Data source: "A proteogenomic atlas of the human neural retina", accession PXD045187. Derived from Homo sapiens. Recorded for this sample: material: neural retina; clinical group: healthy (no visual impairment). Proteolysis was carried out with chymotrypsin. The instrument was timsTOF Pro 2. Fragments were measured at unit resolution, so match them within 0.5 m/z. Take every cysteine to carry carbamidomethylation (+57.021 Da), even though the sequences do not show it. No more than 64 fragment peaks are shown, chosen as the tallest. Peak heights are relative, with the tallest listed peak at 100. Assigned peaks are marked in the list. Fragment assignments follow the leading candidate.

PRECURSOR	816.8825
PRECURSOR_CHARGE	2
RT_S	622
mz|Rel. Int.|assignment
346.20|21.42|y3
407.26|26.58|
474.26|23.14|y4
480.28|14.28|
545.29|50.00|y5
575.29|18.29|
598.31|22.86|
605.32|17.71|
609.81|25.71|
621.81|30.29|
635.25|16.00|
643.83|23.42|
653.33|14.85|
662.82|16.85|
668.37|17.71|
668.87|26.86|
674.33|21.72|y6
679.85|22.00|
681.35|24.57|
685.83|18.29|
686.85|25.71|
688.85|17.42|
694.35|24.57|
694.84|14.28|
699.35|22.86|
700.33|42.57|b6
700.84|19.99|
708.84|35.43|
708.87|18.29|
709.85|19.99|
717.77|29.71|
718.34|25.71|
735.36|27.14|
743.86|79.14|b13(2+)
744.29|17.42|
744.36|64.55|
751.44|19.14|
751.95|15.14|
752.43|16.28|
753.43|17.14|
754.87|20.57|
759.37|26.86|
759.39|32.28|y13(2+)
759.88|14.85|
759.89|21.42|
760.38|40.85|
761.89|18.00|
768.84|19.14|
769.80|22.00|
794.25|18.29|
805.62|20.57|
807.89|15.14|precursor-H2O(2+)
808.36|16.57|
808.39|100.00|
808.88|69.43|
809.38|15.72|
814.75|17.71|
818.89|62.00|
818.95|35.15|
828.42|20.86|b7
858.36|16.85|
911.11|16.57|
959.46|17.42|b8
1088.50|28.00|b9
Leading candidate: DAVEREKMEAQQAQ (very high, 99%)
Monoisotopic mass: 1631.7573 Da
Precursor mass error: -4.2 ppm
Explained intensity: 21%
Cleavages seen: 8 of 13
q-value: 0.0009
Protein's organism: Homo sapiens
Precursor neutral mass: 1631.750 Da
Specificity: one end was not made by the enzyme
Order taken from the database: A2-E6, Q12-A13